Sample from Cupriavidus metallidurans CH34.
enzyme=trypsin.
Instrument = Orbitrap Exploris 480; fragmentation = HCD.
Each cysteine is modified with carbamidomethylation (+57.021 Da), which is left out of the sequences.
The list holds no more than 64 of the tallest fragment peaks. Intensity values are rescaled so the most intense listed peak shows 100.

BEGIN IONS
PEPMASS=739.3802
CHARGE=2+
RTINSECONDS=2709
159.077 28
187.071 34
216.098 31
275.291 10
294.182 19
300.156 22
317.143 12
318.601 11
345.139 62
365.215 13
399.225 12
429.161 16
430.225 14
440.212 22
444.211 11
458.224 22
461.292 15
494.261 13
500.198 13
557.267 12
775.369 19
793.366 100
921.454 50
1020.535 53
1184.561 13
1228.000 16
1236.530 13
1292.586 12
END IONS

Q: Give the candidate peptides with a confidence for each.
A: SAGEIVKPSDEAFK, probability 0.99

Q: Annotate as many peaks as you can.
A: 159.077 -> b2; 187.071 -> int(GE); 216.098 -> b3; 294.182 -> y2; 300.156 -> int(GEI); 317.143 -> a4; 345.139 -> b4; 365.215 -> y3; 399.225 -> int(GEIV); 429.161 -> int(PSDE); 440.212 -> b5-H2O; 458.224 -> b5; 494.261 -> y4; 500.198 -> int(PSDEA); 557.267 -> b11++; 775.369 -> y7-H2O; 793.366 -> y7; 921.454 -> y8; 1020.535 -> y9; 1184.561 -> b12

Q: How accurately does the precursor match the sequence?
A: Calculation gives m/z 739.3803, hence an error of -0.1 ppm.

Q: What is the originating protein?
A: Phosphate-binding protein PstS (pstS, Q1LLB2), residues 234 to 247.

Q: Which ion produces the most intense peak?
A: The annotation at m/z 793.366 is y7, which stands for the last 7 residues (PSDEAFK), charge 1+.

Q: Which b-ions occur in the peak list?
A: b2, b3, b4, b5, b11 and b12.